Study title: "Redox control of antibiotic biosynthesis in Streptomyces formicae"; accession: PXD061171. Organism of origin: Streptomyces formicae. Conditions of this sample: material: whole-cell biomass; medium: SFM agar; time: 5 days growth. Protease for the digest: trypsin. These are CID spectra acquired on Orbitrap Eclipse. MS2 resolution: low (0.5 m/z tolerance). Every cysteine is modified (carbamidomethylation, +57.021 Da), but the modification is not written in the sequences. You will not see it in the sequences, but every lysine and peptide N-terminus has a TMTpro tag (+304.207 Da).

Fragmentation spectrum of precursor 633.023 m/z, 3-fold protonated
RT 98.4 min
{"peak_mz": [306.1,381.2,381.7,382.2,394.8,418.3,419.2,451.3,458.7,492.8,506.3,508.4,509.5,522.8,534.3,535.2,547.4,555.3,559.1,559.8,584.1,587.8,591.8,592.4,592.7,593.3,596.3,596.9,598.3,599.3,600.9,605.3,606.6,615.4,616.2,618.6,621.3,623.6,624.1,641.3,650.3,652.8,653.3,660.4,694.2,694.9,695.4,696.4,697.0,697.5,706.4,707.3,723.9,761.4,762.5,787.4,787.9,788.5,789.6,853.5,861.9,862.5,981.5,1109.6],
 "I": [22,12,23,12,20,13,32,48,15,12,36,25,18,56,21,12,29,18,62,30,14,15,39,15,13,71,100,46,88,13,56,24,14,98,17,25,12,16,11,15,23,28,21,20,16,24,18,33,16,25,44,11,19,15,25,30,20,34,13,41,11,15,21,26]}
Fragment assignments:
306.1  y(2)+ +MR
419.2  y(3)+ +L
506.3  y(4)+ +S
593.3  y(5)+ +S
706.4  y(6)+ +L
853.5  y(7)+ +F
981.5  y(8)+ +Q
1109.6  y(9)+ +Q
555.3  y(9)++
418.3  b(1)+ +I
547.4  b(2)+ +E
660.4  b(3)+ +L
788.5  b(4)+ +Q
522.8  b(6)++ +QQ
596.3  b(7)++ +F
652.8  b(8)++ +L
696.4  b(9)++ +S
861.9  b(12)++ +SLM
787.4  b(11)-H2O++
707.3  y(6)+ isotope
789.6  b(4)+ isotope
Top candidate: IELQQQFLSSLMR, probability 0.99
Theoretical neutral mass: 1896.0464 Da
Matched intensity: 39%
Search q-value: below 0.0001
Residues whose order the peaks leave open: none